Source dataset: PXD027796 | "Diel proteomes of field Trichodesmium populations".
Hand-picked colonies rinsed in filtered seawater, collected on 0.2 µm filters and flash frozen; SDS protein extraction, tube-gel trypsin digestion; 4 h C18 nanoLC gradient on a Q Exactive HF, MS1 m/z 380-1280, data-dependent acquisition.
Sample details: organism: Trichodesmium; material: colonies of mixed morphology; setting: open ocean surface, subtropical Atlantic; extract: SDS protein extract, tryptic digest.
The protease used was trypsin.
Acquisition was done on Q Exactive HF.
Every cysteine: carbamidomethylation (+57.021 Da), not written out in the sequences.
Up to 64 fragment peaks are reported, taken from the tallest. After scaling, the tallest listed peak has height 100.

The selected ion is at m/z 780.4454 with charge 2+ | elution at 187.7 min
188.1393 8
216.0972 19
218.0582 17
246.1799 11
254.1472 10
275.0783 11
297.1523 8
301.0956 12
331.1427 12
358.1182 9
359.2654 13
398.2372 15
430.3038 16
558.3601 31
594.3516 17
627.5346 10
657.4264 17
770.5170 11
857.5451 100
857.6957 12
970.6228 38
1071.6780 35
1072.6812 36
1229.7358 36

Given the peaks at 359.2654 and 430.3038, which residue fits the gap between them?
Subtraction gives 71.0384, which matches the residue mass of alanine (A) (71.0371).

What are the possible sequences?
LGCGTTLSLVQALVK
ID confidence: 99%

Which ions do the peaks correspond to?
y8 (857.5451); y9 (970.6228); y12 (1229.7358); y10 isotope (1072.6812); y10 (1071.6780); y5 (558.3601); GC internal (218.0582); y6 (657.4264); y4 (430.3038); y3 (359.2654); b3 (331.1427); GCG internal (275.0783); y7 (770.5170); y2 (246.1799)

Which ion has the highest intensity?
Peak at m/z 857.5451, assigned y8: the last 8 residues (SLVQALVK), charge 1+.

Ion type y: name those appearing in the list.
y2, y3, y4, y5, y6, y7, y8, y9, y10 and y12.

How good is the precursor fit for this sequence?
theoretical_mz=780.4449; error=+0.6 ppm.

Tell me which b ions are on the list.
b3.